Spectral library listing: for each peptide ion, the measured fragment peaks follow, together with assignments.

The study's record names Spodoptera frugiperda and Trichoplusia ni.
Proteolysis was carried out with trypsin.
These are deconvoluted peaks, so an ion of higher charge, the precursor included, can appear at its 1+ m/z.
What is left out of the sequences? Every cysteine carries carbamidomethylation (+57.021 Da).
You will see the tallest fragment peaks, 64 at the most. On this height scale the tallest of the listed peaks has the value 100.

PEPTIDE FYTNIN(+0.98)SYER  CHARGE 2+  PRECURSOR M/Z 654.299
120.0809	35	immonium F
126.4883	2	?
129.1022	5	?
136.0759	51	immonium Y
140.7476	2	?
146.2474	2	?
159.0911	2	?
175.1187	16	y1
178.2084	7	?
181.0600	3	?
216.0977	11	internal-TN
237.1240	4	internal-YT-CO
239.0948	4	?
265.1189	3	internal-YT
283.1442	64	a2
311.1373	29	b2
329.1824	4	internal-TNI
361.0260	8	?
411.3652	3	?
412.1873	3	b3
471.2699	5	?
481.2188	3	?
502.2291	3	?
509.2149	3	?
517.7416	11	?
536.2393	4	y4-H2O
554.2567	63	y4
567.2776	12	?
571.7531	3	y9-H2O^2
590.2771	30	?
590.7862	13	?
645.3115	4	?
645.8199	16	?
646.3062	5	?
652.2539	3	y5-NH3
669.2850	93	y5
782.3718	27	y6
783.3600	9	?
816.4570	4	?
885.4896	4	?
896.4080	34	y7
981.4468	3	?
997.4569	91	y8
1050.5421	4	?
1160.5328	10	y9
1161.5334	16	?
1179.5565	5	?
1307.6499	100	?
Est. probability: 0.99

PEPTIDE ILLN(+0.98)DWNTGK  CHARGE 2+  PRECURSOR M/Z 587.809
120.0806	4	?
129.1023	3	y1-H2O
136.0753	4	?
147.1124	3	y1
159.0593	7	?
159.0918	12	immonium W
175.1195	3	?
178.2103	6	?
187.0872	4	?
199.1810	64	a2
201.1231	8	internal-LN(+0.98)-CO
204.1346	2	y2
227.1759	33	b2
229.1189	3	internal-LN(+0.98)
240.1372	2	?
245.1114	3	?
246.7239	2	?
272.1750	4	?
290.1324	50	?
305.1836	8	y3
305.4378	2	?
314.1515	2	?
318.1278	43	?
329.6797	4	?
419.2256	6	y4
431.2136	10	?
446.2742	22	?
543.3329	4	?
544.2615	3	?
561.2978	25	?
605.3075	12	y5
658.3534	47	?
720.3334	18	y6
745.3854	32	?
835.3571	47	y7
840.4500	2	?
858.4688	71	?
948.4451	100	y8
1044.5416	10	?
1061.5295	27	y9
Est. probability: 0.99

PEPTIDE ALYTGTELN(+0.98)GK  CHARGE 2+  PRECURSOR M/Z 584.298
129.1026	3	y1-H2O
136.0759	66	immonium Y
147.1131	2	y1
157.1338	64	a2
159.0768	1	internal-TG
185.1287	28	b2
186.1257	1	y2-H2O
192.1024	6	?
204.1345	14	y2
231.0979	1	internal-TE
237.1236	15	internal-YT-CO
242.1140	1	?
247.1086	2	internal-YT-H2O
249.1600	4	internal-LY-CO
265.1187	13	internal-YT
270.1088	3	internal-GTE-H2O
277.1549	2	internal-LY
288.1190	2	internal-GTE
301.1514	2	y3-H2O
303.1711	4	?
304.1304	1	?
319.1615	16	y3
348.1925	6	b3
371.1562	3	?
389.1657	3	internal-TGTE
401.2041	1	internal-GTEL
414.2329	1	y4-H2O
432.2458	15	y4
449.2423	3	b4
459.2117	1	internal-TELN(+0.98)
474.2495	2	?
474.7191	1	?
498.2206	2	?
502.2496	2	?
516.2273	3	?
534.2233	2	?
543.2783	2	y5-H2O
552.2316	2	?
561.2902	9	y5
599.2683	3	?
617.2791	5	?
637.3231	1	?
647.3043	3	?
662.3376	12	y6
665.3177	2	?
701.3475	7	y7-H2O
719.3578	80	y7
762.3315	4	?
776.3787	2	?
780.3415	6	?
784.3832	1	?
802.3950	14	y8-H2O
812.3862	1	?
820.4055	100	y8
830.3909	9	?
947.4480	3	?
948.4357	1	?
965.4598	37	y9-H2O
983.4692	100	y9
1078.5438	5	y10-H2O
1088.5283	1	?
1096.5518	2	y10
1106.5353	2	?
1149.5833	2	?
Est. probability: 0.99

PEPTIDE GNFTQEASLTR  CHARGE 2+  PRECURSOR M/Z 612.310
120.0808	17	immonium F
126.1276	3	?
129.1020	4	?
130.0861	5	?
136.0759	8	?
138.1187	3	?
141.7485	3	?
143.8033	3	?
147.1127	7	?
147.3902	4	?
147.4194	5	?
157.0966	3	?
172.0721	20	b2
175.1195	5	y1
178.2351	7	?
183.1500	8	?
187.1089	6	?
211.1443	16	?
212.1022	4	?
221.0832	6	?
221.1299	4	?
231.1164	4	?
235.1449	14	?
239.0950	8	?
241.0943	5	?
276.1605	6	?
285.0106	4	?
287.0091	7	?
298.1763	16	?
299.0630	7	?
301.0605	7	?
319.1423	6	b3
355.0711	44	?
356.0713	50	?
357.0680	100	?
375.1663	4	?
389.2453	8	y3
464.2282	16	?
476.2823	12	y4
539.2103	6	?
547.3223	22	y5
556.2690	6	?
595.2825	4	?
676.3652	39	y6
700.3771	7	?
787.4038	5	y7-NH3
804.4260	56	y7
830.3955	14	?
836.3831	15	?
851.4930	4	?
863.8088	4	?
905.4687	69	y8
927.4503	16	?
928.4417	13	?
944.5042	4	?
961.4871	33	?
1009.5540	5	?
1014.4608	6	?
1052.5378	7	y9
1224.6139	73	?
Est. probability: 0.90

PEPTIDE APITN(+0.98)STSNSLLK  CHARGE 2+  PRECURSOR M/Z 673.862
127.5460	3	?
129.1027	20	y1-H2O
130.0864	9	y1-NH3
141.1026	34	a2
147.1131	28	y1
157.1339	4	?
169.0975	48	b2
183.1496	26	internal-PI-CO
185.1652	21	?
200.1399	8	?
202.0827	7	internal-SN
211.1446	17	internal-PI
218.1496	7	?
243.1086	8	?
260.1988	19	y2
282.1822	9	b3
300.1727	29	?
301.1291	5	?
310.0464	5	?
312.1924	7	internal-PIT
341.1536	6	?
357.2147	9	?
374.1933	6	?
374.2411	43	?
383.1389	6	?
414.2137	85	?
428.2909	10	?
499.3034	7	?
527.3011	8	?
560.3221	16	?
638.3558	6	y12^2
638.8465	9	?
762.4259	9	y7
849.4724	27	y8
964.4940	34	y9
965.5160	10	?
1047.5359	7	y10-H2O
1065.5421	100	y10
1093.1018	5	?
1178.6239	57	y11
1212.4799	6	?
Est. probability: 0.99